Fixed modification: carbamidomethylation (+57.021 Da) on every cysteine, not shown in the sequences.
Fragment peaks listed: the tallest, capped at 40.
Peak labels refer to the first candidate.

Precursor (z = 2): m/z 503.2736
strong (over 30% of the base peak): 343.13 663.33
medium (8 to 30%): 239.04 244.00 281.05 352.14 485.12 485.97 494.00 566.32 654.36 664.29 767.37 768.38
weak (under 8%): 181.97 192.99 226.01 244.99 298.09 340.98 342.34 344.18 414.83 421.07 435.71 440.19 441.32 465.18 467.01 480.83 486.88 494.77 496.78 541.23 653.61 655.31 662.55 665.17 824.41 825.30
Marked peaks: 663.33 [y6], 343.13 [b3], 664.29 [y6 isotope], 767.37 [b7], 244.00 [b2], 654.36 [b6], 239.04 [y2], 352.14 [y3], 768.38 [b7 isotope], 494.00 [precursor-H2O²⁺], 566.32 [y5], 440.19 [b4], 824.41 [b8], 655.31 [b6 isotope], 465.18 [y4], 181.97 [y1], 226.01 [b2-H2O], 825.30 [b8 isotope], 441.32 [b4 isotope], 541.23 [b5]
Possible sequences:
1. GWVPTLLGY (prob. 65%)
2. GWVPTLIGY (prob. 30%)
The sequence fits with Ile and with Leu.

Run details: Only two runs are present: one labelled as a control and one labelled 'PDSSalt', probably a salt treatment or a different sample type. Proteins were digested with trypsin. Acquired with CID fragmentation. MS2 resolution: low (0.5 m/z tolerance).